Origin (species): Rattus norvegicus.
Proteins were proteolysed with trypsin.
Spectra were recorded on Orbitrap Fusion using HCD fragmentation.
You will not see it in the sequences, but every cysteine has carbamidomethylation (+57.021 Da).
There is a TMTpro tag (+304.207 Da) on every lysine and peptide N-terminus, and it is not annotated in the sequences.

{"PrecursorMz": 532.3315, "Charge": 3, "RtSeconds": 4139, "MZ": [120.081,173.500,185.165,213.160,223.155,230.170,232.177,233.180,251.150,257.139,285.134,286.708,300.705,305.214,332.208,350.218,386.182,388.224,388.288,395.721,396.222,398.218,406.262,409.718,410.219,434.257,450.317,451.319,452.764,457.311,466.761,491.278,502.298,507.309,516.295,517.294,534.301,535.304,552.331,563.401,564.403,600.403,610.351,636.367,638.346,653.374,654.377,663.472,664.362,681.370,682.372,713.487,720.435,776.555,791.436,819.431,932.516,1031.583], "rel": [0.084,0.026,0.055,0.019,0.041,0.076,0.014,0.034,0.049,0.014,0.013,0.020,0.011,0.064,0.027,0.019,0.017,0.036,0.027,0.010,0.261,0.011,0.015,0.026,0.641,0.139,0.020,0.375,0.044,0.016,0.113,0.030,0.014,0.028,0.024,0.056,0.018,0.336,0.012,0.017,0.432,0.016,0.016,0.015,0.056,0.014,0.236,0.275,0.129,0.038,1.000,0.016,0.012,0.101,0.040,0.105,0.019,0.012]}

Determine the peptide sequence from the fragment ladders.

Precursor record: m/z 532.3315 | charge 3+ | neutral mass 1593.973 Da.

From the C-terminus, the y series, with water plus one proton (19.018) as its origin:
y1 451.319: +432.301 = K(+304.21)
y2 564.403: +113.084 = L/I
y3 663.472: +99.069 = V
y4 776.555: +113.083 = L/I
From the last y ion to the whole peptide (MH+): 818.42 = a gap (residues unknown)

b ions: N-terminus first, starting mass one proton (1.007):
b1 434.257: +433.250 = E with the terminal +304.21
b2 535.304: +101.047 = T
b3 682.372: +147.068 = F
b4 819.431: +137.059 = H
b5 932.516: +113.085 = L/I
b6 1031.583: +99.067 = V
The whole peptide (MH+ - H2O) lies 545.39 above the last b ion, matching tentatively K(+304.21) + L/I, order unknown

Sequence matched: ETFHLVLK (theoretical mass 1593.974 Da). The ladders do not distinguish L from I.

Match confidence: 0.99
What each peak is:
m/z 120.081: immonium F
m/z 185.165: internal LV-CO
m/z 213.160: internal LV
m/z 223.155: internal HL-CO
m/z 251.150: internal HL
m/z 257.139: internal FH-CO
m/z 285.134: internal FH
m/z 305.214: intact tag
m/z 350.218: internal HLV
m/z 386.182: internal TFH
m/z 398.218: internal FHL
m/z 406.262: a1
m/z 410.219: b4²⁺
m/z 434.257: b1
m/z 451.319: y1
m/z 457.311: y5²⁺
m/z 466.761: b5²⁺
m/z 507.309: a2
m/z 516.295: b6²⁺
m/z 517.294: b2-H2O
m/z 535.304: b2
m/z 564.403: y2
m/z 654.377: a3
m/z 663.472: y3
m/z 664.362: b3-H2O
m/z 682.372: b3
m/z 776.555: y4
m/z 791.436: a4
m/z 819.431: b4
m/z 932.516: b5
m/z 1031.583: b6